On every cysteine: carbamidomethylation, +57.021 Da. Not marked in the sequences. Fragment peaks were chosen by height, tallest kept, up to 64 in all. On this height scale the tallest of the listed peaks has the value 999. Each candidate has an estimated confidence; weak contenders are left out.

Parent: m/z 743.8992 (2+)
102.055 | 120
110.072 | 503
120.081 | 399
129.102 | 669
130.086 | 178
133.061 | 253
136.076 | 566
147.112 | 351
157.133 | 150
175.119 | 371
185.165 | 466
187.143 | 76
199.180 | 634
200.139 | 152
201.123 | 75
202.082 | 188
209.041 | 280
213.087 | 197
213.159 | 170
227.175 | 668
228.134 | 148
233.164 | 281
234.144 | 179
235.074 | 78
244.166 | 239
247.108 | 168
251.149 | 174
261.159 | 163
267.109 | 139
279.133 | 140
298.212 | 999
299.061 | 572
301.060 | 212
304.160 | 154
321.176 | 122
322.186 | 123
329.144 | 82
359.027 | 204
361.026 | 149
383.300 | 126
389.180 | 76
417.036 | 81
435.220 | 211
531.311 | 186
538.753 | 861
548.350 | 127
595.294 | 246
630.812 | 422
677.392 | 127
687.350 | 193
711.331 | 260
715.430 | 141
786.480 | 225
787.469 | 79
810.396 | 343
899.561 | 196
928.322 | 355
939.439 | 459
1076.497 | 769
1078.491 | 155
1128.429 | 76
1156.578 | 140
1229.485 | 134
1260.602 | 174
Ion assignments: y1 at 147.11, y2 at 234.14, y3 at 321.18, y4 at 435.22, y6 at 711.33, y7 at 810.40, y8 at 939.44, y9 at 1076.50, y9(2+) at 538.75, y10(2+) at 595.29, y11(2+) at 630.81, y12(2+) at 687.35, b2 at 227.18, b3 at 298.21, b5 at 548.35, b6 at 677.39, y1-18 at 129.10, y1-17 at 130.09, a2 at 199.18, NS internal at 202.08, IH internal at 251.15, HE internal at 267.11, AIH internal at 322.19, imm. E at 102.06, imm. H at 110.07, imm. F at 120.08
Assignment: IIAIHEVFENSSK
Probability correct: 99%
Close rivals: none in contention
Elemental formula: C67H107N17O21 | Precursor error: +0.7 ppm | Protein match: NUAK family SNF1-like kinase 2 (NUAK2, Q9H093) | Residues: 112-124 | Organism: Homo sapiens | Stretches of unproven order: F8-E9

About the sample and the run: Material from Homo sapiens was analysed. Sample conditions: extract: multidrug inhibitor bead kinase enrichment; method: 2 m monolithic silica-C18 column, Q Exactive. Ions fragmented via HCD.